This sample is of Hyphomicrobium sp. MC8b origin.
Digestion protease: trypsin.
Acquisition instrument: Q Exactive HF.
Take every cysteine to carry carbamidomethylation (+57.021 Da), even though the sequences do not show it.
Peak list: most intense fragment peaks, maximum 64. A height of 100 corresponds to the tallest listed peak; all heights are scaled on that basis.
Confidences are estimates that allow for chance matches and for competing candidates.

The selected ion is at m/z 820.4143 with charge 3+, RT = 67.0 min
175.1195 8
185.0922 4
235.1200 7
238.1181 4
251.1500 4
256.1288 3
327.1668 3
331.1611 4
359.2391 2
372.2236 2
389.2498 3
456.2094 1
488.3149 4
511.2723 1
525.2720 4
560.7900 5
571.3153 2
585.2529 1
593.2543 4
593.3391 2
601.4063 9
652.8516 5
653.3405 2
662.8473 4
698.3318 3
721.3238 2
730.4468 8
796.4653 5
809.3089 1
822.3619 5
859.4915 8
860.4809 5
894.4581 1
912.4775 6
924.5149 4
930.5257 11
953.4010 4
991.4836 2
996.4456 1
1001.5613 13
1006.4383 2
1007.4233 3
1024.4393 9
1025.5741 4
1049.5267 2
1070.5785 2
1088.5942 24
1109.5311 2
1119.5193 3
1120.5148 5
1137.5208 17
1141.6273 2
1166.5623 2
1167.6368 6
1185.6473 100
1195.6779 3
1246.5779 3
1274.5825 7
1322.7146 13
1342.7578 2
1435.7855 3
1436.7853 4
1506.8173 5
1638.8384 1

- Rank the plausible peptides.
  KADFDQTM[Oxidation]ALHPSAAEELVTLR
How sure: 0.99

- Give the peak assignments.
  175.1195 y1
185.0922 internal PS
235.1200 internal HP
238.1181 internal PSA-H2O
251.1500 internal LH
256.1288 internal PSA
327.1668 internal PSAA
372.2236 y3-NH3
389.2498 y3
456.2094 internal PSAAE
488.3149 y4
585.2529 internal PSAAEE
601.4063 y5
652.8516 y12-H2O 2+
653.3405 y12-NH3 2+
721.3238 b13-NH3 2+
730.4468 y6
859.4915 y7
930.5257 y8
953.4010 b8
996.4456 a9
1001.5613 y9
1006.4383 b9-H2O
1007.4233 b9-NH3
1024.4393 b9
1070.5785 y10-H2O
1088.5942 y10
1109.5311 a10
1119.5193 b10-H2O
1137.5208 b10
1167.6368 y11-H2O
1185.6473 y11
1274.5825 b11
1322.7146 y12
1435.7855 y13
1436.7853 y13 M+1
1506.8173 y14

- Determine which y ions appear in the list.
  y1, y3, y4, y5, y6, y7, y8, y9, y10, y11, y12, y13 and y14.

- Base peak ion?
  The identity of the m/z 1185.6473 peak is y11: the last 11 residues (PSAAEELVTLR), charge 1+.

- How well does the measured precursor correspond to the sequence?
  We calculate m/z 820.4127, so the error is +2.0 ppm.